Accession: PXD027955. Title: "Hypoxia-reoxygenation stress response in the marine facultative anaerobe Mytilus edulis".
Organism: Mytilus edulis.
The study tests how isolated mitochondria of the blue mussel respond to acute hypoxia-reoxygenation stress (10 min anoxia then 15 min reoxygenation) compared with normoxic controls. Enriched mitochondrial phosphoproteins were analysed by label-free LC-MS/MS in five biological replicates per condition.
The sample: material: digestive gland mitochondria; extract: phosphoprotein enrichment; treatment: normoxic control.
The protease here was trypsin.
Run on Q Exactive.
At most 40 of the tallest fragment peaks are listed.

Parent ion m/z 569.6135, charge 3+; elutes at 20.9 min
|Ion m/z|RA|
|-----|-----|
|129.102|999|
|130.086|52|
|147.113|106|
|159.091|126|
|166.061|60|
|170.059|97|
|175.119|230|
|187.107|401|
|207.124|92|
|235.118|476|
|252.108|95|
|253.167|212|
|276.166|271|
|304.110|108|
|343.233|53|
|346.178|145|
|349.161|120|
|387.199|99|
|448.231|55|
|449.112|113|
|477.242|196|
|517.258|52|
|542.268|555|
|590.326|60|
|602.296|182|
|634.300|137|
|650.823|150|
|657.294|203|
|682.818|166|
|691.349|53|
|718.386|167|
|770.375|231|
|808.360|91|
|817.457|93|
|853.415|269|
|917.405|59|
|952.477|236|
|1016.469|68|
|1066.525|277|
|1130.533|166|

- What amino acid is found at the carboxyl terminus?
  Arginine, R.

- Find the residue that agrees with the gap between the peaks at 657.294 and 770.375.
  Observed 113.081, residue mass 113.084, matched to leucine or isoleucine (L/I).

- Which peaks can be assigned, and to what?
  175.119 → y1
187.107 → a2
276.166 → y2
346.178 → b6^2
349.161 → internal-PHN
387.199 → y3-18
448.231 → internal-PHNV
517.258 → b9-17^2
542.268 → y4
602.296 → y10-64^2
634.300 → y10^2
650.823 → y11-64^2
657.294 → y5
682.818 → y11^2
691.349 → b6
770.375 → y6
853.415 → y7-64
917.405 → y7
952.477 → y8-64
1016.469 → y8
1066.525 → y9-64
1130.533 → y9

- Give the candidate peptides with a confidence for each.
  * DVKPHNVM(+15.99)IDHETR (99%)

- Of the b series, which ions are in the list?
  b6.

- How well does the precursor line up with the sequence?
  The mass error is -1.1 ppm, as the calculated m/z is 569.6141.